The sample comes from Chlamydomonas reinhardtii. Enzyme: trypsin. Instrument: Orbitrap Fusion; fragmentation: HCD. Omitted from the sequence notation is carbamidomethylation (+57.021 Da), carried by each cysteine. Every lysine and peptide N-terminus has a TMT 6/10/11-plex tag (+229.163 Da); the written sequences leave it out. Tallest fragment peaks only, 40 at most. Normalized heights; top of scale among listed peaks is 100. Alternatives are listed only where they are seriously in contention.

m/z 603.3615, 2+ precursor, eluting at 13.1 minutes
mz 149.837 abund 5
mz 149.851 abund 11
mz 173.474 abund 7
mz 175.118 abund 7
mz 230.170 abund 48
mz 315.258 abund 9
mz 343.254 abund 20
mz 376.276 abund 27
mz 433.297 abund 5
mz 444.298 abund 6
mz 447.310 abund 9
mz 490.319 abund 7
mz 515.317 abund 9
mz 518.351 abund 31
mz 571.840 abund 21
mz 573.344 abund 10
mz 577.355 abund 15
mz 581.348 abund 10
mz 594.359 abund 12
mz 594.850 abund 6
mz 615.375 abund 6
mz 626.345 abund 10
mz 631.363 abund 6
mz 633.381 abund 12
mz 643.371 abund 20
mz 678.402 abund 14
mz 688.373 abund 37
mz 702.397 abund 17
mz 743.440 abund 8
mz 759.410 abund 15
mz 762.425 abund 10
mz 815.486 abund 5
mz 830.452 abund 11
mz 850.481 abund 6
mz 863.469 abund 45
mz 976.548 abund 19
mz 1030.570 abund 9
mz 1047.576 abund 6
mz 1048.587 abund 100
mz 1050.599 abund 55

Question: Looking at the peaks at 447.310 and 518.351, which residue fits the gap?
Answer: The gap amounts to 71.041; the matching residue is alanine (A) at residue mass 71.037.

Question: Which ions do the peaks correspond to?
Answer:
ion	m/z
y1 +K	376.276
y2 +A	447.310
y3 +A	518.351
y4 +D	633.381
y5 +E	762.425
y6 +T	863.469
b1 +L	343.254
b2 +T	444.298
b3 +E	573.344
b4 +D	688.373
b5 +A	759.410
b6 +A	830.452
y4-H2O	615.375
a1	315.258
precursor-H2O++	594.359
precursor-NH3++	594.850
cleaved tag	230.170

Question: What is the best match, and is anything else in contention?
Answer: LTEDAAK (99%)

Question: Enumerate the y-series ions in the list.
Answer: y1, y2, y3, y4, y5 and y6.

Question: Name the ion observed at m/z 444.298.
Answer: m/z 444.298 is assigned as b2, that is, the first 2 residues (LT), charge 1+.